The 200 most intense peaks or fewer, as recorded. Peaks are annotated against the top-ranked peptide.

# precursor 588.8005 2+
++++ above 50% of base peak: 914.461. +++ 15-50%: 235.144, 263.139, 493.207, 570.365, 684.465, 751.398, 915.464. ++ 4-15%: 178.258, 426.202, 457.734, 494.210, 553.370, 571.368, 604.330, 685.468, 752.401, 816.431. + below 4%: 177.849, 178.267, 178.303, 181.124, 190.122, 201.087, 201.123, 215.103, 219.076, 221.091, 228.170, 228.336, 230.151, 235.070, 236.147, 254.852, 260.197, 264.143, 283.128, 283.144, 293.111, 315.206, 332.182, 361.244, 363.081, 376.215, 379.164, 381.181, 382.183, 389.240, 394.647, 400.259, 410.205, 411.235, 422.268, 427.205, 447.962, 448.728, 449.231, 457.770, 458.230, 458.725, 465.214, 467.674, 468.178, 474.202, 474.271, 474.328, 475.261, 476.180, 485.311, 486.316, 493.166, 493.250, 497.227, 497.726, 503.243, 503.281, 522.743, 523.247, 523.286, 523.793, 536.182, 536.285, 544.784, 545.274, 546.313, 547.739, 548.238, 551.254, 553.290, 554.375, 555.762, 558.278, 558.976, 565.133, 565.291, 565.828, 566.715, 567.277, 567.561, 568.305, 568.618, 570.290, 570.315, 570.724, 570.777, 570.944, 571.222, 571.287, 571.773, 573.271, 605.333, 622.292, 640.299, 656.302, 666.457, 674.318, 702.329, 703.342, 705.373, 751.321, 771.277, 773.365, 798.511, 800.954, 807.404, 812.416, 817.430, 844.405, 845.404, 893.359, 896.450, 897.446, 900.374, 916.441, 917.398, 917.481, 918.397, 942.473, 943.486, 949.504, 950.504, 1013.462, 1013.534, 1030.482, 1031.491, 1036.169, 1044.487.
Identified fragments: 260.197 y2, 389.240 y3, 503.281 y4, 604.330 y5, 751.398 y6, 914.461 y7, 457.734 y7++, 1013.534 y8, 263.139 b2, 426.202 b3, 573.271 b4, 674.318 b5, 917.398 b7, 1030.482 b8, 896.450 y7-H2O, 448.728 y7-H2O++, 656.302 b5-H2O, 900.374 b7-NH3, 1013.462 b8-NH3, 235.144 a2, 545.274 a4, 410.205 int(VYF), 236.147 a2 isotope, 264.143 b2 isotope, 427.205 b3 isotope, 449.231 y7-H2O++ isotope, 605.333 y5 isotope, 752.401 y6 isotope, 897.446 y7-H2O isotope, 915.464 y7 isotope, 918.397 b7 isotope, 1031.491 b8 isotope
Rank 1: YVYFTNELK [99%]
Chemical formula: C57H81N11O16 | Precursor mass error: +0.1 ppm | Bonds covered: 8 of 8 | Species: Homo sapiens | Observed mass: 1175.586 Da

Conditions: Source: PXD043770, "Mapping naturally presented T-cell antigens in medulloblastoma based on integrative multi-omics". Species of origin: Homo sapiens. Experimental condition: material: brain tumor tissue; clinical group: medulloblastoma; extract: HLA class I immunoprecipitation (W6/32). No protease step here; the peptides were measured undigested. Acquisition: CID on Orbitrap Fusion Lumos.